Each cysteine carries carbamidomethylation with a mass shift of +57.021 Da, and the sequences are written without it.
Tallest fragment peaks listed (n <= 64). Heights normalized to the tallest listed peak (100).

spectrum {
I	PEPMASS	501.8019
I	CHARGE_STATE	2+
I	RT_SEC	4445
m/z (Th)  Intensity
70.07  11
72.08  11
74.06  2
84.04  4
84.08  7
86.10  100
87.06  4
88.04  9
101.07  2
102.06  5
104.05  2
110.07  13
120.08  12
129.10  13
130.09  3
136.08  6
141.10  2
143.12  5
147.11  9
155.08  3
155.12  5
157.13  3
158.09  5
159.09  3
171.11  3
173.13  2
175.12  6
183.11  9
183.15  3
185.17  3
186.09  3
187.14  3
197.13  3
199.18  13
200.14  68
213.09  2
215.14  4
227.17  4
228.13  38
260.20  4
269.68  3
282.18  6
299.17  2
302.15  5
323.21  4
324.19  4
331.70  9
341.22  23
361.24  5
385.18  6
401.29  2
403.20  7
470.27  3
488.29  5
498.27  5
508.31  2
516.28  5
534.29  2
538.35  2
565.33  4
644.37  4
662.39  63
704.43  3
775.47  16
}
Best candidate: NLLPGFTLK
Confidence: 99%
Alternatives: none in contention
Calculated mass: 1001.5910 Da
Explained intensity: 75%
Bond coverage: 7 of 8
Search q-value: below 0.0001
Order taken from the database: N1-L2
Marked peaks:
- imm L/I, 86.10
- a2, 200.14
- y6, 662.39
- b2, 228.13
- b3, 341.22
- y7, 775.47
- y1-H2O, 129.10
- int(LL-CO), 199.18
- imm F, 120.08
- imm P, 70.07
- y6^2, 331.70
- y1, 147.11
- imm K-NH3, 84.08
- int(PGFT), 403.20
- int(PGFTL), 516.28
- y3, 361.24
- int(PGF), 302.15
- b3-H2O, 323.21
- y6-H2O, 644.37
- int(TL), 215.14
- b3-NH3, 324.19
- y2, 260.20
- int(LL), 227.17
- y5, 565.33
- a1, 87.06
- y1-NH3, 130.09
- int(PG), 155.08
- int(TL-H2O), 197.13
- int(TL-CO), 187.14
- imm T, 74.06
- y4, 508.31

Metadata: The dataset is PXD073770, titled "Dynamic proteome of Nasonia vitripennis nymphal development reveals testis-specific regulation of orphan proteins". organism=Nasonia vitripennis. Digestion of the proteins employed trypsin. The measurements were made on Q Exactive HF.